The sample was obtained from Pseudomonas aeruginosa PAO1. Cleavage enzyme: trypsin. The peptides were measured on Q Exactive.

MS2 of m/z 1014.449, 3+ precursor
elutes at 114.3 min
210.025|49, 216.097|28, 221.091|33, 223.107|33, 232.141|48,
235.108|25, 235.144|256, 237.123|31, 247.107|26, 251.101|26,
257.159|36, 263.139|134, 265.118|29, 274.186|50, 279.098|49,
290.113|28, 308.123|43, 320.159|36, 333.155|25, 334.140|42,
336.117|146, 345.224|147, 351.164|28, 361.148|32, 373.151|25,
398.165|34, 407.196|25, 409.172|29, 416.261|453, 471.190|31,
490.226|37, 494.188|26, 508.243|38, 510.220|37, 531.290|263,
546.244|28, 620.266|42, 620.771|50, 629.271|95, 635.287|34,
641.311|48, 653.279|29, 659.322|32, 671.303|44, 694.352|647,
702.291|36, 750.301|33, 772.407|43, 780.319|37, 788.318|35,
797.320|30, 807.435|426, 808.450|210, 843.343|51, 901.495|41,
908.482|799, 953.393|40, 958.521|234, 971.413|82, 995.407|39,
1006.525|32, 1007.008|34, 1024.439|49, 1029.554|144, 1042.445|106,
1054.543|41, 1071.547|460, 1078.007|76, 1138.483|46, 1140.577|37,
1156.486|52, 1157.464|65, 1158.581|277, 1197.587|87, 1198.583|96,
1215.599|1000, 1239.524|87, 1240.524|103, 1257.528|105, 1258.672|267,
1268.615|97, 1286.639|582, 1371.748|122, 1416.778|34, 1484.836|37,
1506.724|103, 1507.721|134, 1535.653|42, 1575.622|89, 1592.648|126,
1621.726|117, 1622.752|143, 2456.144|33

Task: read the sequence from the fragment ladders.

For the precursor at m/z 1014.449 in charge state 3+, the neutral mass is 3040.325 Da.

y series, C-terminal end first, starting from the mass of water plus a proton (19.018):
y2 274.186: +255.168 = possibly R + V
y3 345.224: +71.038 = A
y4 416.261: +71.037 = A
y5 531.290: +115.029 = D
y6 694.352: +163.062 = Y
y7 807.435: +113.083 = L/I
y8 908.482: +101.047 = T
y9 1071.547: +163.065 = Y
y10 1158.581: +87.034 = S
y11 1215.599: +57.018 = G
y12 1286.639: +71.040 = A
y14 1506.724: +220.085 = possibly G + Y
What is left from the last y ion to MH+: 1534.61 = a gap, left open

b ions, from the N-terminus, starting at a proton (1.007):
b2 263.139: +262.132 = possibly V + Y
b3 320.159: +57.020 = G
b4 407.196: +87.037 = S
b5 508.243: +101.047 = T
b6 671.303: +163.060 = Y
b8 843.343: +172.040 = possibly D + G
b9 971.413: +128.070 = Q
b10 1042.445: +71.032 = A
b11 1156.486: +114.041 = N
b12 1257.528: +101.042 = T
b? 1592.648: +335.120 = a gap, left open

Given the precursor mass, the b ion at 1257.528 and the y ion at 1506.724 break bonds that are 278.09 apart: possibly D + Y, or M + M(+15.99)
Given the precursor mass, the b ion at 1592.648 and the y ion at 1506.724 break bonds that are 57.03 apart: G
Given the precursor mass, the b ion at 1592.648 and the y ion at 1286.639 break bonds that are 163.05 apart: Y

From these steps alone: {262.132}GSTY{172.040}QANT{278.09}GYAGSYTLYDAA{255.168}. Read L as L or I.

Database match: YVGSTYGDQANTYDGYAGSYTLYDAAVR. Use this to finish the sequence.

- YV: calculated 262.132, observed 262.132
- GD: calculated 172.048, observed 172.040
- YD: calculated 278.090, observed 278.09
- VR: calculated 255.170, observed 255.168
Its calculated mass is 3040.336 Da, and the precursor gives 3040.325.

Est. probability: 99%
Ion assignments: [(216.097, "internal NT"), (221.091, "internal YG"), (223.107, "internal SY-CO"), (235.108, "internal YA"), (235.144, "a2"), (237.123, "internal TY-CO"), (247.107, "internal TY-H2O"), (251.101, "internal SY"), (257.159, "y2-NH3"), (263.139, "b2"), (265.118, "internal TY"), (274.186, "y2"), (279.098, "internal YD"), (290.113, "internal GSY-H2O"), (308.123, "internal GSY"), (320.159, "b3"), (336.117, "internal YGD"), (345.224, "y3"), (407.196, "b4"), (409.172, "internal GSTY"), (416.261, "y4"), (490.226, "b5-H2O"), (494.188, "internal NTYD"), (508.243, "b5"), (531.290, "y5"), (671.303, "b6"), (694.352, "y6"), (807.435, "y7"), (843.343, "b8"), (908.482, "y8"), (953.393, "b9-H2O"), (971.413, "b9"), (1024.439, "b10-H2O"), (1042.445, "b10"), (1071.547, "y9"), (1138.483, "b11-H2O"), (1140.577, "y10-H2O"), (1156.486, "b11"), (1158.581, "y10"), (1197.587, "y11-H2O"), (1198.583, "y11-NH3"), (1215.599, "y11"), (1239.524, "b12-H2O"), (1240.524, "b12-NH3"), (1257.528, "b12"), (1268.615, "y12-H2O"), (1286.639, "y12"), (1506.724, "y14"), (1507.721, "y14 isotope"), (1575.622, "b15-NH3"), (1592.648, "b15")]